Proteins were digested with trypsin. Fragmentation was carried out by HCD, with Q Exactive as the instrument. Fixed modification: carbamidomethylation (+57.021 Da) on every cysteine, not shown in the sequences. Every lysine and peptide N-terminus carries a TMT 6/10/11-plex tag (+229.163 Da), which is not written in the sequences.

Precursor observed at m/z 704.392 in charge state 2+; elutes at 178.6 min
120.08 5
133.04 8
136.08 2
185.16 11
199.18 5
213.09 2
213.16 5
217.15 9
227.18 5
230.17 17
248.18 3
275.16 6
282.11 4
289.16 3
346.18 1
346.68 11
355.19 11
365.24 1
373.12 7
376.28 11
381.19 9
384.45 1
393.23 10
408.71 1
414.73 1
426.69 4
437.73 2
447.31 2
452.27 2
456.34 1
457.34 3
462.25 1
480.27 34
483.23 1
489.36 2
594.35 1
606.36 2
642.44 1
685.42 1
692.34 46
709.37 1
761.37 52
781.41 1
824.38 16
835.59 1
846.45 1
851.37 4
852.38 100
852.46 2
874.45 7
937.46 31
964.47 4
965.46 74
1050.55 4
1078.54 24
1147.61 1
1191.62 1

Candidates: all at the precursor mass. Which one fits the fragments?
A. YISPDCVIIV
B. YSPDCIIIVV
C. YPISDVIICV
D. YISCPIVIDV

Select B (YSPDCIIIVV). The number of matched b and y ions is 2 for A, 8 for B, 1 for C and 1 for D.

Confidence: secure
Annotation: Imm-C(cam) 133.04, Imm-Y 136.08, int. IV-CO 185.16, int. II-CO 199.18, int. PD 213.09, int. IV 213.16, y(2) 217.15, int. II 227.18, tag ion 230.17, a(1) 365.24, int. PDC 373.12, b(1) 393.23, a(2) 452.27, b(2)-H2O 462.25, b(2) 480.27, b(4) 692.34, a(5) 824.38, b(5) 852.38, a(6) 937.46, b(6) 965.46, a(7) 1050.55, b(7) 1078.54, b(8) 1191.62